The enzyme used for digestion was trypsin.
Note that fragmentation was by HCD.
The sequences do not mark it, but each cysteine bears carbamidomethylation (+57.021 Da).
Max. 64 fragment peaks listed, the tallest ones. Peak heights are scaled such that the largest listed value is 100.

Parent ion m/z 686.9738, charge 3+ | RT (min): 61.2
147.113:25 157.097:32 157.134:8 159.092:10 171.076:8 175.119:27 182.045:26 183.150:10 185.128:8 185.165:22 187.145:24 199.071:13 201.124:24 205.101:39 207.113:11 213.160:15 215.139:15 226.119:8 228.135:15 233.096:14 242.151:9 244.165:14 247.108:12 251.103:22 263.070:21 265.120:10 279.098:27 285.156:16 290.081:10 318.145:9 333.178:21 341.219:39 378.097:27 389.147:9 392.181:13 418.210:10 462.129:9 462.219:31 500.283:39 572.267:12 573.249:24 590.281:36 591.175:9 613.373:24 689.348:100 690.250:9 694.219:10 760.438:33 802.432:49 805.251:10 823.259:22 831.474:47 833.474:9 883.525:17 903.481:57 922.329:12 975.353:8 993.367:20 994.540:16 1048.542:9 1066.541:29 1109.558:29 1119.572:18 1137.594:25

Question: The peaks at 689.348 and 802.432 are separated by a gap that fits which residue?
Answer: The spacing of 113.084 matches leucine or isoleucine (L/I), whose residue mass is 113.084.

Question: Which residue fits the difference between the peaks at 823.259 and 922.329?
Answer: The distance between the peaks is 99.070, which fits the residue mass of valine (V), 99.068.

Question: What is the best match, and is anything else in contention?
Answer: TMEGDCEVAYTIVQEGEK - 99%

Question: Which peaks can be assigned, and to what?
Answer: 147.113 [y1 +K], 333.178 [y3 +GE], 462.219 [y4 +E], 590.281 [y5 +Q], 689.348 [y6 +V], 802.432 [y7 +I], 903.481 [y8 +T], 1066.541 [y9 +Y], 233.096 [b2 +TM], 694.219 [b6], 823.259 [b7 +E], 922.329 [b8 +V], 993.367 [b9 +A], 572.267 [y5-H2O], 573.249 [y5-NH3], 1048.542 [y9-H2O], 1119.572 [y10-H2O], 805.251 [b7-H2O], 975.353 [b9-H2O], 205.101 [a2], 185.165 [internal IV-CO], 187.145 [internal TI-CO], 213.160 [internal IV], 215.139 [internal TI], 228.135 [internal VQ], 247.108 [internal YT-H2O], 265.120 [internal YT], 290.081 [internal CE], 341.219 [internal IVQ], 389.147 [internal CEV], 462.129 [internal EGDC]

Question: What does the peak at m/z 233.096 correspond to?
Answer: The signal at m/z 233.096 corresponds to b2, namely the first 2 residues (TM), charge 1+.